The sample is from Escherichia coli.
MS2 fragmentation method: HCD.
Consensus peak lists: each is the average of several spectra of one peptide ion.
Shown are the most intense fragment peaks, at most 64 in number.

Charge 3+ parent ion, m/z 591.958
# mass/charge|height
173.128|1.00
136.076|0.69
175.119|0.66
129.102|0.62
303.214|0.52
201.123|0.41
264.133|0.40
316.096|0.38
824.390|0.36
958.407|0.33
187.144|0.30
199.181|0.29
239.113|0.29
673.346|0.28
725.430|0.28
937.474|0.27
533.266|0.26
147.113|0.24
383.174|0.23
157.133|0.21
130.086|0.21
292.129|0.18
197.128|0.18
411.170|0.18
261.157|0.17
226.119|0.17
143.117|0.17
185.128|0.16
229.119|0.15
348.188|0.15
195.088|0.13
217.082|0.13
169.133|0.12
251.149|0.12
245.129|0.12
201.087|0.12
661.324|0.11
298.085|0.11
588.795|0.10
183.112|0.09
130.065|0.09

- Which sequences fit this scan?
  C[Pyro-carbamidomethyl]ATLGITHLYQGQSNK
P(correct): 99%
Not ruled out: none in contention

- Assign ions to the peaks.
  136.076 Imm-Y | 129.102 y1-H2O | 316.096 b3 | 824.390 y7 | 673.346 y12^2 | 937.474 y8 | 533.266 y5 | 147.113 y1 | 130.086 y1-NH3 | 411.170 b4-H2O | 261.157 y2 | 348.188 y3 | 661.324 y6 | 298.085 b3-H2O

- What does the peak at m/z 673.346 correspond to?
  Ion: y12^2. m/z: 673.346. Corresponds to the last 12 residues (GITHLYQGQSNK), charge 2+.

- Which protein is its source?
  3-deoxy-D-manno-octulosonate 8-phosphate phosphatase KdsC (kdsC, P0ABZ4), residues 87 to 102.

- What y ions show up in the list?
  y1, y2, y3, y5, y6, y7, y8 and y12.